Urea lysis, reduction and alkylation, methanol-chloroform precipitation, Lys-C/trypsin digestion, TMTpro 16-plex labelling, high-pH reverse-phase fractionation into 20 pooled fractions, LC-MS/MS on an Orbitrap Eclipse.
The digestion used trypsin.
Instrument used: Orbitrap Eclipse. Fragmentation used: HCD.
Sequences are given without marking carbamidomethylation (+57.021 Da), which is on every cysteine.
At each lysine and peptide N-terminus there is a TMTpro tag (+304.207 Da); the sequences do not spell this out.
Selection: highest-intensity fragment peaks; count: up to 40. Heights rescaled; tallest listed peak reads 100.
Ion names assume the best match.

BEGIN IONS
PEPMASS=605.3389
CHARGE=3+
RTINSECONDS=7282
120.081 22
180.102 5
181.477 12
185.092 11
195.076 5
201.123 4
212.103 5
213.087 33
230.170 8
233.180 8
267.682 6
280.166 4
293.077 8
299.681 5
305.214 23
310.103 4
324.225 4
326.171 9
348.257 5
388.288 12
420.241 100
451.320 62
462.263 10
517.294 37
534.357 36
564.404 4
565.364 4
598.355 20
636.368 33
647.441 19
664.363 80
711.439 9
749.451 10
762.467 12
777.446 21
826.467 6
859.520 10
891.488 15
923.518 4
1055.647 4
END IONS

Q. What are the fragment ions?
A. y1 +K (451.320); y2 +M(+15.99) (598.355); y2++ (299.681); y3 +L (711.439); y4 +D (826.467); y5 +P (923.518); y5++ (462.263); b1 +D (420.241); b2 +P (517.294); b3 +F (664.363); b4 +L (777.446); b5 +N (891.488); y2-CH4SO (534.357); y2-CH4SO++ (267.682); y3-CH4SO (647.441); y4-CH4SO (762.467); y5-CH4SO (859.520); a3 (636.368); a4 (749.451); internal PD-CO (185.092); internal NP (212.103); internal PD (213.087); internal PDL (326.171); imm F (120.081); cleaved tag (305.214)

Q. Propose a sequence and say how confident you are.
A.
1. DPFLNPDLM(+15.99)K (near certain, 99%)

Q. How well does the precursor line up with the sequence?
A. The calculated m/z is 605.3386, so the error is +0.4 ppm.

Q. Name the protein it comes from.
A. Guanine nucleotide-binding protein G(I)/G(S)/G(O) subunit gamma-13 (GNG13, Q9P2W3, Homo sapiens), residues 45 to 54 (shared; other genes: 1).